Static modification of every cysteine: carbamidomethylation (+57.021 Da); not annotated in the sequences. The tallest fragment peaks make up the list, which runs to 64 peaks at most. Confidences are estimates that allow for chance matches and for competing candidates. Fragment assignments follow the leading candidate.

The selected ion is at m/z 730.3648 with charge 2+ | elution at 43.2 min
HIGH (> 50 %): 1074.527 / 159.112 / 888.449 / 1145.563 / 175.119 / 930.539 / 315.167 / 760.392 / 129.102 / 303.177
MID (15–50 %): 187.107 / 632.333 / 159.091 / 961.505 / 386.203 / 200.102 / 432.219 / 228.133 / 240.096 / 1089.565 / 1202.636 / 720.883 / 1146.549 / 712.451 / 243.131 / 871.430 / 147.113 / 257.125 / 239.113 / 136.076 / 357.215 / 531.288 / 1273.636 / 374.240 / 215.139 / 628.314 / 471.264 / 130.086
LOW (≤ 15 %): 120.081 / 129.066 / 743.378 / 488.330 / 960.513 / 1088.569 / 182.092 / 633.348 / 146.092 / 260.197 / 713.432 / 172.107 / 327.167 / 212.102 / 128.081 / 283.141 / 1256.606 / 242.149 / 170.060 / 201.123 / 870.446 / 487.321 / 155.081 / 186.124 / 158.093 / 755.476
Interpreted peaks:
ion	m/z
y(1)	175.119
y(2)	303.177
y(3)	432.219
y(4)	531.288
y(5)	632.333
y(6)	760.392
y(7)	888.449
y(8)	1074.527
y(9)	1145.563
y(10)	1273.636
b(2)	187.107
b(3)	315.167
b(4)	386.203
y(1)-NH3	158.093
y(7)-H2O	870.446
y(7)-NH3	871.430
y(10)-NH3	1256.606
y(10)-H2O++	628.314
a(2)	159.112
int(QA-CO)	172.107
int(QA)	200.102
int(TV)	201.123
int(VQ)	228.133
int(QQ)	257.125
W immonium	159.091
Peptide call: SVQAWQQTVEQR
Posterior probability: 0.99
Alternative assignments: none
Formula: C62H98N20O21 | Calculated mass: 1458.7215 Da | Precursor mass error: -4.4 ppm | Precursor neutral mass: 1458.715 Da | Residues whose order the peaks leave open: S1-V2

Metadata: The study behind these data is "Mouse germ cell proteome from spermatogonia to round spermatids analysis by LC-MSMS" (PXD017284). In terms of species, the sample is from Mus musculus. Proteomic profiling of mouse male germ cells isolated at nine sub-stages of spermatogenesis, from spermatogonia through meiosis to round spermatids. Each sample's peptides were split into five high-pH fractions and each fraction was analysed three times. Recorded for this sample: material: male germ cells; fraction: fraction 2. Proteolysis was carried out with trypsin. These are HCD spectra acquired on Q Exactive HF.